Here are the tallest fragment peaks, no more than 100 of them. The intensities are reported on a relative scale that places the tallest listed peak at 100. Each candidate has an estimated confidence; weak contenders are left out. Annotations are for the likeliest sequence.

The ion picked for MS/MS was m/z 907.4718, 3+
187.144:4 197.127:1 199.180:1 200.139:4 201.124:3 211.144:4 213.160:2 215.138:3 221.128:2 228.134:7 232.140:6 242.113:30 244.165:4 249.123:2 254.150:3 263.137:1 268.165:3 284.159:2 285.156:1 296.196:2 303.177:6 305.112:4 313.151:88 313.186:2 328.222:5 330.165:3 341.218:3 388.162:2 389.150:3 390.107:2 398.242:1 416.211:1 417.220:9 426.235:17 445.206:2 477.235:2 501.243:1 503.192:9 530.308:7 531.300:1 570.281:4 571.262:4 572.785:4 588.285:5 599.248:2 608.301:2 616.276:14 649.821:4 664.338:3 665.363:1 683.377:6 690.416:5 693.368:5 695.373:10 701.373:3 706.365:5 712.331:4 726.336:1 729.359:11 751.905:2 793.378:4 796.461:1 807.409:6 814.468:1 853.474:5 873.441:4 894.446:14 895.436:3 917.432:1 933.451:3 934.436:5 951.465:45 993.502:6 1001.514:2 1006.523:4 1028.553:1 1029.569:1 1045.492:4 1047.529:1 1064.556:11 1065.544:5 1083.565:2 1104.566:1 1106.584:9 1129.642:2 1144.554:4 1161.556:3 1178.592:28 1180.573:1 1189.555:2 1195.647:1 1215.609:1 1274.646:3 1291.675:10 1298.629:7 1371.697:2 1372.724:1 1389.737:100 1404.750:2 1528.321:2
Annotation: a2 = 201.124, y2 = 232.140, internal NLG = 285.156, y3 = 303.177, internal TLI = 328.222, internal NLL = 341.218, internal C[+57.0215]NL = 388.162, b3 = 389.150, internal DC[+57.0215]N = 390.107, internal INLG = 398.242, internal STQV = 416.211, y4 = 417.220, b4 = 503.192, y5 = 530.308, b5-NH3 = 599.248, b5 = 616.276, y6 = 693.368, b6-NH3 = 712.331, b6 = 729.359, y7 = 807.409, y8 = 894.446, b8 = 917.432, y9-H2O = 933.451, y9-NH3 = 934.436, y9 = 951.465, b9 = 1045.492, y10-NH3 = 1047.529, y10 = 1064.556, b10 = 1144.554, y11-NH3 = 1161.556, y11 = 1178.592, b11 = 1215.609, y12-NH3 = 1274.646, y12 = 1291.675, b12-H2O = 1298.629, y13 = 1404.750
Top hit: IDC[+57.0215]NLLSTQVATLINLGSNYLNAGR
ID confidence: 99%
Modified residues: carbamidomethylation on C3
Molecular formula: C116H194N34O39S
Precursor mass error: -1.0 ppm
Cleavages seen: 20 of 24
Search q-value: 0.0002
Observed mass: 2719.394 Da
Order not shown by the fragments: I1-C3, S7-T8, G24-R25

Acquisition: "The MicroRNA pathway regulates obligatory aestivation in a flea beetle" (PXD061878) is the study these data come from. Species: Psylliodes chrysocephalus. Sample details: material: whole body, adult females (pool of 4). Protease used: trypsin. The mass spectrometer used was Q Exactive, with HCD as the fragmentation method.